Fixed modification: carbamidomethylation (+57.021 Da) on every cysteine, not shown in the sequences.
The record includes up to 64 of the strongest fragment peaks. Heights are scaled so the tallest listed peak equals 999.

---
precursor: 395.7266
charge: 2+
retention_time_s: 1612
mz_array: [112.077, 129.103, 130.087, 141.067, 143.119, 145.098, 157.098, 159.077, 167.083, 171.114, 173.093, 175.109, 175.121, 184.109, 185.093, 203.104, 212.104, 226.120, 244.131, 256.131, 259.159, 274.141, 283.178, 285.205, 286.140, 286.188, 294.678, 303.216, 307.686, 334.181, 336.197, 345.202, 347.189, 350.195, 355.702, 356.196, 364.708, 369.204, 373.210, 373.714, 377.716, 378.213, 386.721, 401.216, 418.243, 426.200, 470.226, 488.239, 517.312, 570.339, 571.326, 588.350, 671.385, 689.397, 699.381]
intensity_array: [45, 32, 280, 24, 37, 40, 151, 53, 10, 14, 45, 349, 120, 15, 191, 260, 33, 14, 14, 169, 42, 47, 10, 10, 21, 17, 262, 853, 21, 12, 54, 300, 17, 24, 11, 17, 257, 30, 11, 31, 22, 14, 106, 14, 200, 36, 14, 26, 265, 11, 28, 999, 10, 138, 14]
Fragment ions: 175.121 = y1; 303.216 = y2; 418.243 = y3; 517.312 = y4; 259.159 = y4++; 588.350 = y5; 294.678 = y5++; 689.397 = y6; 345.202 = y6++; 203.104 = b2; 274.141 = b3; 373.210 = b4; 488.239 = b5; 285.205 = y2-H2O; 286.188 = y2-NH3; 401.216 = y3-NH3; 570.339 = y5-H2O; 571.326 = y5-NH3; 671.385 = y6-H2O; 336.197 = y6-H2O++; 185.093 = b2-H2O; 256.131 = b3-H2O; 470.226 = b5-H2O; 175.109 = a2; 386.721 = precursor-H2O++; 143.119 = internal-AV-CO; 145.098 = internal-TA-CO; 171.114 = internal-AV; 173.093 = internal-TA; 244.131 = internal-DK; 286.140 = internal-AVD
Putative peptide: TTAVDKR
Estimated probability: 99%
PTMs: none
Formula: C32H59N11O12
Calculated monoisotopic mass: 789.4345 Da
Precursor error: +5.3 ppm
Explained intensity: 80%
Backbone bonds with an ion: 6 of 6
Protein: Uridine-cytidine kinase-like 1 (UCKL1, Q9NWZ5)
Protein positions: 505-511
Observed mass: 789.439 Da
Residues whose order the peaks leave open: none

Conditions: organism=Homo sapiens. Fragmentation technique: HCD.